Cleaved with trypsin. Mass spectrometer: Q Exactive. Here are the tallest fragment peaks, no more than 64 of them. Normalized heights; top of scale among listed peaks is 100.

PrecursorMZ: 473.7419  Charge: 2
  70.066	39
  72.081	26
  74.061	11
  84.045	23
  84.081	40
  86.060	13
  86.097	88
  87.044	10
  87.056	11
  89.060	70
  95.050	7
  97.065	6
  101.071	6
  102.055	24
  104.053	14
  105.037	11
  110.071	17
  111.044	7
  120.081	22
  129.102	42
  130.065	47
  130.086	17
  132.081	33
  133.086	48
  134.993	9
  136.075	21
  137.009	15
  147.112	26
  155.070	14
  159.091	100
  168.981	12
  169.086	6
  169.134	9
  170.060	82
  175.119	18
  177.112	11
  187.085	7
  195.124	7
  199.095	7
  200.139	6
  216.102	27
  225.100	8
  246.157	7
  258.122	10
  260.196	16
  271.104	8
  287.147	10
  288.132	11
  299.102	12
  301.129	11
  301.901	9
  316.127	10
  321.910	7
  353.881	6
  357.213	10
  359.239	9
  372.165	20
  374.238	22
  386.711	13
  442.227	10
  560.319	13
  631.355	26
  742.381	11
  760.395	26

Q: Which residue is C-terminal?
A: Residue: lysine (K).

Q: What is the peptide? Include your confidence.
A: WEAWNLK, 99%

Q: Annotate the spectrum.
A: immonium E-H2O (84.045), immonium K-NH3 (84.081), immonium L/I (86.097), immonium N (87.056), immonium E (102.055), y1-H2O (129.102), y1-NH3 (130.086), y1 (147.112), immonium W (159.091), y2 (260.196), a2 (288.132), b2 (316.127), y3-NH3 (357.213), int AWN (372.165), y3 (374.238), y4 (560.319), y5 (631.355), y6-H2O (742.381), y6 (760.395)

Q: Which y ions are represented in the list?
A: y1, y2, y3, y4, y5 and y6.

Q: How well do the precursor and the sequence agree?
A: The error is -1.7 ppm relative to the theoretical m/z of 473.7427.